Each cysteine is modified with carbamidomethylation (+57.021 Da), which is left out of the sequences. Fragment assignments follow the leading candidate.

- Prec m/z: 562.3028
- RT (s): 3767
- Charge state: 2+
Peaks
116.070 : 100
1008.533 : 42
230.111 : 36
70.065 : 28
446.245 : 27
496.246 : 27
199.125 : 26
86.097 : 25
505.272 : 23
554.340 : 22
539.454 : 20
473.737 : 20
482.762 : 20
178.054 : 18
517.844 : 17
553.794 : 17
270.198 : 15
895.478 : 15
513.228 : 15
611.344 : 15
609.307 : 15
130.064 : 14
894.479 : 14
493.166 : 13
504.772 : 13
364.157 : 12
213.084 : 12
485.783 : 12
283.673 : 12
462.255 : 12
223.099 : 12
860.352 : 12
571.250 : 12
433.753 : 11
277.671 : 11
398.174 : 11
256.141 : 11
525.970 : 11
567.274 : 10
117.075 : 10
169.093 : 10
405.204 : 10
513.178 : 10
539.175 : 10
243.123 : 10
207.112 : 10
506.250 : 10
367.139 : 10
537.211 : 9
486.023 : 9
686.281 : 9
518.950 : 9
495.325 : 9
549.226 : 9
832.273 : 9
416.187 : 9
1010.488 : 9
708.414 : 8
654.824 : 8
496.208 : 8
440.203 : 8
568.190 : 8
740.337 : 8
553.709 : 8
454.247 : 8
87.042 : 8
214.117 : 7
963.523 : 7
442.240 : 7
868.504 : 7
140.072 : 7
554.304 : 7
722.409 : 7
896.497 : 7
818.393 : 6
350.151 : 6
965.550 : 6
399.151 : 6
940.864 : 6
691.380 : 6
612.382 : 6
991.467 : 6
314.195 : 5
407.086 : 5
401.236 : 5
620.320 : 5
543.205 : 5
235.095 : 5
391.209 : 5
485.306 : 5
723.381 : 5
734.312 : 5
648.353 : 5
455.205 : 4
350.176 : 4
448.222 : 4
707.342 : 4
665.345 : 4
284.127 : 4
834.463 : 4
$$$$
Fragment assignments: {"y1": 116.070, "y2": 230.111, "y3": 416.187, "b2": 270.198, "b5": 554.340, "b5(2+)": 277.671, "b7": 708.414, "b8": 894.479, "b9": 1008.533, "b9(2+)": 504.772, "y2-17": 213.084, "b7-17": 691.380, "precursor-17(2+)": 553.794, "imm. P": 70.065, "imm. L/I": 86.097, "y1 M+1": 117.075, "b8 M+1": 895.478}
Candidate sequences: {"RIGNLGPWNP": "probable"}
Modified residues: none
Theoretical neutral mass: 1122.5934 Da
Precursor mass error: -2.1 ppm
Intensity explained: 32%
Source protein: Large ribosomal subunit protein uL3 (rplC, I3R7Q9)
Protein positions: 236-245
Organism: Haloferax mediterranei

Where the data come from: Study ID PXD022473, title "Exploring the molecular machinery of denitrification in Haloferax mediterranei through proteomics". The origin of the sample is Haloferax mediterranei ATCC 33500. Recorded for this sample: strain: R-4 (ATCC 33500); material: membrane fraction (detergent micelles); genotype: wild type; treatment: anaerobic with 50 mM nitrate (denitrifying); time: 6 days anaerobic incubation; medium: 20% salt water with 0.5% yeast extract; extract: Triton X-100 solubilised membrane proteins; method: reversed-phase peptide LC, positive ESI QTOF, Auto MS/MS. Proteins were subjected to digestion with trypsin. Peptide fragmentation: CID.